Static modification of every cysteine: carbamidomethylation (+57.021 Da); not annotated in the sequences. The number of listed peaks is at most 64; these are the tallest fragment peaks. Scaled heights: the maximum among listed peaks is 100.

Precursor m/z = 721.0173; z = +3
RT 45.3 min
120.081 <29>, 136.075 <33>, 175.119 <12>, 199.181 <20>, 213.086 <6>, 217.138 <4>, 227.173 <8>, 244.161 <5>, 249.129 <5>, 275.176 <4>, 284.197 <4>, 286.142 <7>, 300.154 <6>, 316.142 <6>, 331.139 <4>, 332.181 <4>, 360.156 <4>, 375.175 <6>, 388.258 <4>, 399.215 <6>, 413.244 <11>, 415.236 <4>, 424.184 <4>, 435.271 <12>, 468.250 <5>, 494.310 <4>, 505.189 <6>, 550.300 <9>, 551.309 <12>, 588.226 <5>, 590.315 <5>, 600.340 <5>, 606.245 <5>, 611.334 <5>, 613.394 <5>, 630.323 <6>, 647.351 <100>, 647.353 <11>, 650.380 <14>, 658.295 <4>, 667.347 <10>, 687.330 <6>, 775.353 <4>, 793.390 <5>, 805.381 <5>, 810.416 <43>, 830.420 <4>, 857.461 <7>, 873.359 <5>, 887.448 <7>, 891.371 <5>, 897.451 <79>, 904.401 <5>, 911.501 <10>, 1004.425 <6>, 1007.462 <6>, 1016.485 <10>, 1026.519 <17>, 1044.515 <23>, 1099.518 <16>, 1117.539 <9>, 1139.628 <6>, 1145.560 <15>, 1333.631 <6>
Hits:
#1 LIGEVSSGSGETFSYPDFLR - 99%
PTMs: none; Chemical formula: C97H145N23O33; Calculated mass: 2160.0375 Da; Explained intensity: 67%; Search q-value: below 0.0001; Protein match: Allograft inflammatory factor 1 (AIF1, P55008); Protein positions: 89-108; Protein's organism: Homo sapiens
Marked peaks: Imm-F at 120.08 | Imm-Y at 136.08 | y1 at 175.12 | a2 at 199.18 | int. PD at 213.09 | b2 at 227.17 | b3 at 284.20 | int. GEV at 286.14 | int. IGE at 300.15 | int. PDF at 360.16 | b4 at 413.24 | y3 at 435.27 | y4 at 550.30 | y5-NH3 at 630.32 | y5 at 647.35 | y6-NH3 at 793.39 | y6 at 810.42 | b9 at 830.42 | b10 at 887.45 | y7 at 897.45 | b11 at 1016.49 | y8 at 1044.52 | b12-H2O at 1099.52 | b12 at 1117.54 | y9 at 1145.56 | b14-H2O at 1333.63

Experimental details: Species listed for the study: Homo sapiens and Trypanosoma cruzi cruzi. The study develops an affinity chromatography protocol to deplete glycoproteins, albumin and immunoglobulins from mucinous pseudomyxoma peritonei tumours so that their proteome can be measured. Soft and hard mucin samples from low- and high-grade tumours were compared with control appendix and normal colon tissue by SWATH label-free quantification. Digestion was done with trypsin. Recorded on TripleTOF 6600.